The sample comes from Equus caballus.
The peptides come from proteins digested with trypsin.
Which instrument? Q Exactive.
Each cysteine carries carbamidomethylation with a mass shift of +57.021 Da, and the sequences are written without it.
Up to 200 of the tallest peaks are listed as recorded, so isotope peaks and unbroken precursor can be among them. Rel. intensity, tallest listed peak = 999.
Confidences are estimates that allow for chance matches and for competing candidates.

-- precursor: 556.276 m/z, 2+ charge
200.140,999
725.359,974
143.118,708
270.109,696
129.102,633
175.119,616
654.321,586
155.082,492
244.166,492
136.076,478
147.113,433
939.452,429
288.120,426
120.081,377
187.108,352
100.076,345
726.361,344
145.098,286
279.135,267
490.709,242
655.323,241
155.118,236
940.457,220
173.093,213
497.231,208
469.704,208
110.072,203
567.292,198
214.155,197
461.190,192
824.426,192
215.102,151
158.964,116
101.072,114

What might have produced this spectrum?
ATDVASASSFR (99%)

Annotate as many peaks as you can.
imm(F) 120.081, a2 145.098, b2-H2O 155.082, b2 173.093, y1 175.119, internal-DV-CO 187.108, internal-DV 215.102, b3-H2O 270.109, b3 288.120, y5 567.292, y6 654.321, y6 M+1 655.323, y7 725.359, y7 M+1 726.361, y8 824.426, y9 939.452, y9 M+1 940.457

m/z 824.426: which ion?
m/z 824.426, ion y8, the last 8 residues (VASASSFR), charge 1+.